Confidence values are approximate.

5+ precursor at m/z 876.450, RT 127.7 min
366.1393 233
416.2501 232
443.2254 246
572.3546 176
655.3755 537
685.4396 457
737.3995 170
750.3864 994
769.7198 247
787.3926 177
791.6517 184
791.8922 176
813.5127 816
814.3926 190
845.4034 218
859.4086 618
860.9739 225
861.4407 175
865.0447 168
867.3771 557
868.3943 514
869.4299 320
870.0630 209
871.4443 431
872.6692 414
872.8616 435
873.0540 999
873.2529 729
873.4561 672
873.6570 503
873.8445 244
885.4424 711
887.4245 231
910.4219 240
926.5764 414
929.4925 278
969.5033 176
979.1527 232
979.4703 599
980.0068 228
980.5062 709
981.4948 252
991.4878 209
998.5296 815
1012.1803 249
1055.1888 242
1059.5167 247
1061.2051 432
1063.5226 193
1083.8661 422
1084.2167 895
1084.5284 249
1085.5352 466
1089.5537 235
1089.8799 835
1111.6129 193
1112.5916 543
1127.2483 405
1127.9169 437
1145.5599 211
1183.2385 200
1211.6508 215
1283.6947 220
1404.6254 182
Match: RPSSGISEALISEN[Deamidated]ENKNLEHLTHGGYVESTTLQIRPATK
Assignment confidence: doubtful
Also possible: RPSSGISEALISENEN[Deamidated]KNLEHLTHGGYVESTTLQIRPATK [doubtful]; RPSSGISEALISENENKN[Deamidated]LEHLTHGGYVESTTLQIRPATK [doubtful]
Too few site-determining ions to place the modification firmly.
From protein: Synaptopodin-2 (SYNPO2, Q9UMS6) | Protein positions: 86-125 | Organism: Homo sapiens | Measured neutral mass: 4377.214 Da
What each peak is for the leading candidate:
- y4, 416.2501
- b9^2, 443.2254
- y5, 572.3546
- y6, 685.4396
- b21^3, 769.7198
- b8, 814.3926
- y16^2, 860.9739
- prec-H2O^5, 872.8616
- prec-NH3^5, 873.0540
- prec-NH3^5 13C, 873.2529
- prec-NH3^5 13C2, 873.4561
- prec-NH3^5 13C3, 873.6570
- b9, 885.4424
- y8, 926.5764
- y17^2, 929.4925
- b27^3, 979.1527
- y18^2, 980.0068
- b10-H2O, 980.5062
- b10-NH3, 981.4948
- b10, 998.5296
- b28^3, 1012.1803
- b29^3, 1055.1888
- b20^2, 1085.5352
- y29^3, 1089.8799
- b11, 1111.6129
- b21-NH3^2, 1145.5599

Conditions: Species sampled: Homo sapiens. The sample: material: saphenous vein tissue; clinical group: normal saphenous vein; extract: 4 M guanidine hydrochloride extract. The protease used was trypsin. Acquired with HCD fragmentation.